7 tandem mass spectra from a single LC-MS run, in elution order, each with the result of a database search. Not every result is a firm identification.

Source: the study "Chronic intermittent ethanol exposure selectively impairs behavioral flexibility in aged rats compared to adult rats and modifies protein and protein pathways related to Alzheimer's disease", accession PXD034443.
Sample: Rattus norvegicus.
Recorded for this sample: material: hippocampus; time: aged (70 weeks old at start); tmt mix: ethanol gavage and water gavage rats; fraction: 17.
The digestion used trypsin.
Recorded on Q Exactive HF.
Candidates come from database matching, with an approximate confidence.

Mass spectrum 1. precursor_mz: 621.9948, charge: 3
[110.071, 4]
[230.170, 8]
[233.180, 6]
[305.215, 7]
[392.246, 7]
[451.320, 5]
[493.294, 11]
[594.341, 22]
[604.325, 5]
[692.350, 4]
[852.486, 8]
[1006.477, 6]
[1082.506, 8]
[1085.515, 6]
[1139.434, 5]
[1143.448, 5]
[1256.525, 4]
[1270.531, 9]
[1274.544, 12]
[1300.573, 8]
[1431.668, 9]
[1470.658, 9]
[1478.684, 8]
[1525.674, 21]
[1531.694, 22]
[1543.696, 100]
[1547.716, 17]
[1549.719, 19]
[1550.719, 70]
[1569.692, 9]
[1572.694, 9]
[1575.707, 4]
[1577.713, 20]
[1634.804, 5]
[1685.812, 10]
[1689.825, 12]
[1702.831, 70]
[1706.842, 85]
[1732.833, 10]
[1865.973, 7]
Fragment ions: 451.32 y(1) +K(+304.21), 852.49 y(4) +HE(+21.98)L, 392.25 b(1) +(+304.21)-S, 493.29 b(2) +T, 1300.57 b(8), 604.33 b(3)-H2O, 594.34 a(3), 110.07 Imm-H, 305.22 intact tag
Best candidate: (+304.21)-STEFNEHELK(+304.21) and a sodium ion in place of a proton (+21.982 Da), position not fixed by the fragments (confidence 0.40) / none of these (confidence 0.60)
Neutral mass: 1862.963 Da

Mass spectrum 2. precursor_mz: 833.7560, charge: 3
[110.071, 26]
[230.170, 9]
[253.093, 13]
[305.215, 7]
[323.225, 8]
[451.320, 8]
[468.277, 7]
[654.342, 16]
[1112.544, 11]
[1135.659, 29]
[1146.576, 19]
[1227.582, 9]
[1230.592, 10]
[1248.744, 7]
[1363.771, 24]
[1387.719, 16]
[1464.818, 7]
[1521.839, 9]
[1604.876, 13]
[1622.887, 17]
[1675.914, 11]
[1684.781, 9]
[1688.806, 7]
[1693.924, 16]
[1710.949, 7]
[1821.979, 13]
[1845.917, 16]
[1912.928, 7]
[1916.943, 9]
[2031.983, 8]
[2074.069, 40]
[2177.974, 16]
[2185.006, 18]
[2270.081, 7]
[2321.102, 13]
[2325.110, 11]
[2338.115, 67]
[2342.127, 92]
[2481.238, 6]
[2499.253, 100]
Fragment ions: 451.32 y(1) +K(+304.21), 1146.58 y(7), 1387.72 y(9) +QL, 1845.92 y(13), 2031.98 y(15) +AD, 468.28 b(1) +(+304.21)-Y, 654.34 b(3) +AD, 1112.54 b(7), 2499.25 p, 305.22 intact tag
Best candidate: (+304.21)-YADLTEDQLPSC(+57.02)ESLK(+304.21) with a sodium ion in place of a proton (+21.982 Da); the site is not settled (confidence 0.40) / none of these (confidence 0.60)
Neutral mass: 2498.246 Da

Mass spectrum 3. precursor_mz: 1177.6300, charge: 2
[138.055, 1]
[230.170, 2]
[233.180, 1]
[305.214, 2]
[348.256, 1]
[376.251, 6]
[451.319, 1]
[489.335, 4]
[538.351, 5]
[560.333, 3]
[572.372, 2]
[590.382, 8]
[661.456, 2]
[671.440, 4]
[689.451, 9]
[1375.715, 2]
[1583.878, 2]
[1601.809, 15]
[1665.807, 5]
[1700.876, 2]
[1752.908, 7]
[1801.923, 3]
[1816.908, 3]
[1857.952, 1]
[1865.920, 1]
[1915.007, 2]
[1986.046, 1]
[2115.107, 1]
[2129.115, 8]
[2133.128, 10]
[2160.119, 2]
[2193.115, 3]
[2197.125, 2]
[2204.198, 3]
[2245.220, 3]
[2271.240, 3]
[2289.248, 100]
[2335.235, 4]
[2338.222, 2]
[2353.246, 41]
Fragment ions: 451.32 y(1) +K(+304.21), 538.35 y(2) +S, 1665.81 y(11), 1865.92 y(13) +TV, 376.25 b(1) +(+304.21)-A, 489.34 b(2) +L, 590.38 b(3) +T, 689.45 b(4) +V, 1816.91 b(13), 1375.72 y(9)-CH4SO, 1601.81 y(11)-CH4SO, 1700.88 y(12)-CH4SO, 1801.92 y(13)-CH4SO, 1915.01 y(14)-CH4SO, 572.37 b(3)-H2O, 671.44 b(4)-H2O, 1752.91 b(13)-CH4SO, 348.26 a(1), 661.46 a(4), 305.21 intact tag
Best candidate: (+304.21)-ALTVPELTQQM(+15.99)FDSK(+304.21) and a sodium ion in place of a proton (+21.982 Da), position not fixed by the fragments (confidence 0.35) / none of these (confidence 0.65)
Neutral mass: 2353.245 Da

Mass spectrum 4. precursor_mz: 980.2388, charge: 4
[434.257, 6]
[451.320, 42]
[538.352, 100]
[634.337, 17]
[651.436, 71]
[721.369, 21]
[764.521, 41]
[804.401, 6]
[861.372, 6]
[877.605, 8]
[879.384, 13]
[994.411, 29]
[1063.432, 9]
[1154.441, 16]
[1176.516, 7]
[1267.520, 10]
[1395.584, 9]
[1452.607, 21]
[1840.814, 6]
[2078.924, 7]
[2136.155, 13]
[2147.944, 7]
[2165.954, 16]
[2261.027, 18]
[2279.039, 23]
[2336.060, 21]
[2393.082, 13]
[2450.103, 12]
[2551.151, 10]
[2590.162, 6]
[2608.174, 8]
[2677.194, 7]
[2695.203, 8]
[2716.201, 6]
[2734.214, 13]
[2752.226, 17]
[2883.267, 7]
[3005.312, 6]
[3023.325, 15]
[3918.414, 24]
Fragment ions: 451.32 y(1) +K(+304.21), 538.35 y(2) +S, 651.44 y(3) +I, 764.52 y(4) +L, 877.61 y(5) +L, 434.26 b(1) +(+304.21)-E, 879.38 b(5), 994.41 b(6) +D, 1154.44 b(7) +C(+57.02), 1267.52 b(8) +L, 1395.58 b(9) +Q, 1452.61 b(10) +G, 1840.81 b(13) +FQL, 2078.92 b(15) +TH, 2165.95 b(16) +S, 2279.04 b(17) +L, 2336.06 b(18) +G, 2393.08 b(19) +G, 2450.10 b(20) +G, 2551.15 b(21) +T, 2608.17 b(22) +G, 2695.20 b(23) +S, 2752.23 b(24) +G, 2883.27 b(25) +M, 861.37 b(5)-H2O, 2147.94 b(16)-H2O, 2261.03 b(17)-H2O, 2590.16 b(22)-H2O, 2677.19 b(23)-H2O, 2734.21 b(24)-H2O, 3023.33 b(27)-H2O
Best candidate: (+304.21)-ES(-18.01)ESC(+57.02)DC(+57.02)LQGFQLTHSLGGGTGSGMGTLLISK(+304.21) (confidence 0.30) / (+304.21)-ESES(-18.01)C(+57.02)DC(+57.02)LQGFQLTHSLGGGTGSGMGTLLISK(+304.21) (confidence 0.30) / (+304.21)-ESE(-18.01)SC(+57.02)DC(+57.02)LQGFQLTHSLGGGTGSGMGTLLISK(+304.21) (confidence 0.25)
The doubt is over which residue is modified.
Neutral mass: 3916.926 Da

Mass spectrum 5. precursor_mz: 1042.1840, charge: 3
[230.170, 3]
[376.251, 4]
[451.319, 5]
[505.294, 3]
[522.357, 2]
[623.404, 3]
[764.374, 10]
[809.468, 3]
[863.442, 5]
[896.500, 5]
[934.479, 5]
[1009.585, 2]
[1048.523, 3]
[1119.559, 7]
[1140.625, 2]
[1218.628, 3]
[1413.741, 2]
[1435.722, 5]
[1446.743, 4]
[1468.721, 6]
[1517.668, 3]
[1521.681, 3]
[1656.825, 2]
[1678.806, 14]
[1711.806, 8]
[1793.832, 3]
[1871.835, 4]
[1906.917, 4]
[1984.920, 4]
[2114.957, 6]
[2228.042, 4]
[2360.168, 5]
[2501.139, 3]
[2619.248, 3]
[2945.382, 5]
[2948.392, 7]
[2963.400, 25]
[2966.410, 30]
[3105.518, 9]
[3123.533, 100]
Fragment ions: 451.32 y(1) +K(+304.21), 522.36 y(2) +A, 623.40 y(3) +T, 809.47 y(5) +GE, 896.50 y(6) +S, 1009.59 y(7) +L, 1140.63 y(8) +M, 1413.74 y(10) +C(+57.02)I, 1678.81 y(13) +GAD(+21.98), 1793.83 y(14) +D, 1906.92 y(15) +L, 376.25 b(1) +(+304.21)-A, 505.29 b(2) +E, 764.37 b(5) +GSD, 863.44 b(6) +V, 934.48 b(7) +A, 1048.52 b(8) +N, 1119.56 b(9) +A, 1218.63 b(10) +V, 1446.74 b(12) +LD, 1711.81 b(15) +GAD(+21.98), 1871.84 b(16) +C(+57.02), 1984.92 b(17) +I
Best candidate: (+304.21)-AEGSDVANAVLDGADC(+57.02)IMLSGETAK(+304.21) plus a sodium ion in place of a proton (+21.982 Da), site not determined (confidence 0.90)
Neutral mass: 3123.530 Da

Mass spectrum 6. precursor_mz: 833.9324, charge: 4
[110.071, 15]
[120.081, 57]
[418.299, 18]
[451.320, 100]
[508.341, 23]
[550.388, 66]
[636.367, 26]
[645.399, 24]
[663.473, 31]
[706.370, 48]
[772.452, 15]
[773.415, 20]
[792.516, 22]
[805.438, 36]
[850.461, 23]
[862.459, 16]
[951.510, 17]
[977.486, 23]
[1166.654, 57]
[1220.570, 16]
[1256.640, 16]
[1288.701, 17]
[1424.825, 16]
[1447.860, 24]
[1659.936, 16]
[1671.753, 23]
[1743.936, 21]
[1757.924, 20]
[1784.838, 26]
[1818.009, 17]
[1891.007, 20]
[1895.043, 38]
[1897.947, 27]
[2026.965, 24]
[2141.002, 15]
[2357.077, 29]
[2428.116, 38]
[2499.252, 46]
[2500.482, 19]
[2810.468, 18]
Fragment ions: no ion series assigned
Best candidate: no peptide assigned
Neutral mass: 3331.700 Da

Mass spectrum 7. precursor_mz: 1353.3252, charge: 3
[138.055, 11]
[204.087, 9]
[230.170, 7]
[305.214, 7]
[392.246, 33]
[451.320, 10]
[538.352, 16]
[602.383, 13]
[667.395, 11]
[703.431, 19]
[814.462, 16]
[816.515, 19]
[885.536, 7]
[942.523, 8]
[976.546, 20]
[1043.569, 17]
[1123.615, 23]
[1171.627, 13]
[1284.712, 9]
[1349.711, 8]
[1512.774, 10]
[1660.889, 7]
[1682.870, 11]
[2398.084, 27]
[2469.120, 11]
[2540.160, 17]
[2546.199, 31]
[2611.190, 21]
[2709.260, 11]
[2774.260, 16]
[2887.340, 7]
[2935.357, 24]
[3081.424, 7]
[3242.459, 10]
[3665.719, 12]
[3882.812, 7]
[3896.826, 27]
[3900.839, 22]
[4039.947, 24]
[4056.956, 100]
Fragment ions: 451.32 y(1) +K(+304.21), 538.35 y(2) +S, 667.40 y(3) +E, 814.46 y(4) +F, 942.52 y(5) +Q, 1043.57 y(6) +T, 1171.63 y(7) +Q, 1284.71 y(8) +I, 1660.89 y(12), 2546.20 y(20), 2709.26 y(21) +Y, 2935.36 y(23) +PE, 3242.46 y(25) +C(+57.02)F, 392.25 b(1) +(+304.21)-S, 602.38 b(3) +PL, 703.43 b(4) +T, 816.52 b(5) +I, 976.55 b(6) +C(+57.02), 1123.62 b(7) +F, 1349.71 b(9) +PE, 1512.77 b(10) +Y, 2398.08 b(18), 2469.12 b(19) +A, 2540.16 b(20) +A, 2611.19 b(21) +A, 2774.26 b(22) +Y, 2887.34 b(23) +I, 305.21 intact tag
Best candidate: (+304.21)-SPLTIC(+57.02)FPEYPGSNTYEDAAAYIQTQFESK(+304.21) with a sodium ion in place of a proton (+21.982 Da) (unlocalised) (confidence 0.90)
Protein: Guanine nucleotide-binding protein G(o) subunit alpha (Gnao1, P59215)
Protein positions: 282-311
Neutral mass: 4056.954 Da